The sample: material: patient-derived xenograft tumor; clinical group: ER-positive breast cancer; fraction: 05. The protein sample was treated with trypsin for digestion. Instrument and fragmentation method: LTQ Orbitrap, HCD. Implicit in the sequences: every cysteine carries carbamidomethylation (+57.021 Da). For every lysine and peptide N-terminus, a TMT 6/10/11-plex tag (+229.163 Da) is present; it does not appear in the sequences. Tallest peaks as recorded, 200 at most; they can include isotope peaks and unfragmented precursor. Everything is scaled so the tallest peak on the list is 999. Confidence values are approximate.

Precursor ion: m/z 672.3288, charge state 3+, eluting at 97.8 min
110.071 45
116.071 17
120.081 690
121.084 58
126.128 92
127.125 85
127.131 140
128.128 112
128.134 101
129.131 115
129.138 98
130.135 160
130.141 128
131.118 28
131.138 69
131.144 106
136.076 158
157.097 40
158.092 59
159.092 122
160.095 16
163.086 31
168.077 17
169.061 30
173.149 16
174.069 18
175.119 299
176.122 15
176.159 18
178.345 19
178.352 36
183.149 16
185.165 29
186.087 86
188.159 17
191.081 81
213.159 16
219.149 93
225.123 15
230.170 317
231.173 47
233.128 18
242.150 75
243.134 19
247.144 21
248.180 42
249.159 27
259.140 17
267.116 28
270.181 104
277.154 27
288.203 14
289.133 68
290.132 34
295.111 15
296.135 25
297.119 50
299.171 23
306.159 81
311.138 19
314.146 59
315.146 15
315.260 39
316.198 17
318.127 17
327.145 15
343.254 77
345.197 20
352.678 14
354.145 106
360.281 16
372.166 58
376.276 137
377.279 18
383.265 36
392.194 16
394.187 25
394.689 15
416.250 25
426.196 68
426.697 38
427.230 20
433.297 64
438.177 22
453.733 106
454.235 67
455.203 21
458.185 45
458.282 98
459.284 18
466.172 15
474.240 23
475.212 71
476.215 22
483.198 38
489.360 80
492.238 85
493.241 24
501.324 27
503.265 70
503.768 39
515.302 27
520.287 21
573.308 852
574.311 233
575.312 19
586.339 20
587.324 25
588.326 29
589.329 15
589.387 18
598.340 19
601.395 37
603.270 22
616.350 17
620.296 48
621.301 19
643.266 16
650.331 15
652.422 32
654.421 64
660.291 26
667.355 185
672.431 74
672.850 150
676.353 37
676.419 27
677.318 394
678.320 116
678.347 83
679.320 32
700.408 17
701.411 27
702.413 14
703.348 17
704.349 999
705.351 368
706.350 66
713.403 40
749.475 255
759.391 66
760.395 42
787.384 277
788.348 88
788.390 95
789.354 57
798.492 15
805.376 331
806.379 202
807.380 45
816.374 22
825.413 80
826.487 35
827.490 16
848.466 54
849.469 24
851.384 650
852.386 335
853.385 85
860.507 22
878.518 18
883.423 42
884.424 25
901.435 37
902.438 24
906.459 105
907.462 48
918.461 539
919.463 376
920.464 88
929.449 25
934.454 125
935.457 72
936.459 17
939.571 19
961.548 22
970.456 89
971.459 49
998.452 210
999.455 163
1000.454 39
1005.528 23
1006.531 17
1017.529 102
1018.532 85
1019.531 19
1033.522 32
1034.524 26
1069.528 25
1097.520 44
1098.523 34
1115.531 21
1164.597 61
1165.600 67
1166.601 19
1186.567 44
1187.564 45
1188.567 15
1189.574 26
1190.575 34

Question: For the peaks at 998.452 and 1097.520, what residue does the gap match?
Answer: A gap of 99.068 fits valine (V), residue mass 99.068.

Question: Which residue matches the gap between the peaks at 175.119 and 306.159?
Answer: Difference 131.040, in line with methionine (M) (residue mass 131.040).

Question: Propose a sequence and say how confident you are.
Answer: IDDMM[+15.9949]FVLQGQWMR [firm]

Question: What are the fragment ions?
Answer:
b4: 704.349
b3: 573.308
immonium F: 120.081
b5: 851.384
y7: 918.461
y5: 677.318
y7 13C: 919.463
b4 13C: 705.351
b5 13C: 852.386
y6: 805.376
whole tag: 230.170
y1: 175.119
b5-CH4SO: 787.384
b3 13C: 574.311
b6: 998.452
y6 13C: 806.379
b6 13C: 999.455
tag reporter: 130.135
tag reporter: 127.131
tag reporter: 130.141
b6-CH4SO: 934.454
immonium W: 159.092
y5 13C: 678.320
tag reporter: 129.131
tag reporter: 128.128
tag reporter: 131.144
y8: 1017.529
tag reporter: 128.134
b2: 458.282
tag reporter: 129.138
b5-CH4SO 13C: 788.390
int. FV-CO: 219.149
tag reporter: 126.128
a6: 970.456
y7 13C2: 920.464
y6-NH3: 788.348
int. QG: 186.087
b5 13C2: 853.385
y3: 492.238
tag reporter: 127.125
y8 13C: 1018.532
y2: 306.159
b1: 343.254
int. LQ: 242.150
b6-CH4SO 13C: 935.457
y3-NH3: 475.212
tag reporter: 131.138
y2-NH3: 289.133
y9 13C: 1165.600
b4 13C2: 706.350
y9: 1164.597
y1-NH3: 158.092
int. QGQ: 314.146
immonium F 13C: 121.084
int. GQW: 372.166
y6-NH3 13C: 789.354
a6 13C: 971.459
y4: 620.296
whole tag 13C: 231.173
y6 13C2: 807.380
b7: 1097.520
b6 13C2: 1000.454
a1: 315.260
a4: 676.353
y7-NH3: 901.435
b7 13C: 1098.523
int. WM-CO: 290.132
y5 13C2: 679.320
b7-CH4SO: 1033.522
int. VL-CO: 185.165
int. M[+15.9949]F-CO: 267.116
y5-NH3: 660.291
b7-CH4SO 13C: 1034.524
y7-NH3 13C: 902.438
y3 13C: 493.241
int. LQG: 299.171
y4-NH3: 603.270
y3-NH3 13C: 476.215
int. FV: 247.144
int. LQGQ: 427.230
b3 13C2: 575.312
y9 13C2: 1166.601
y4 13C: 621.301
y8 13C2: 1019.531
b2 13C: 459.284
b6-CH4SO 13C2: 936.459
int. WM: 318.127
int. VL: 213.159
immonium W 13C: 160.095
int. QW: 315.146
y1 13C: 176.122
int. M[+15.9949]F: 295.111
Likely interfering peptide: WFDFPFTR, 2+, precursor 672.85. Ions: y4 520.287, y5 667.355, b3 678.347, b4 825.413, y7 929.449, b6 1069.528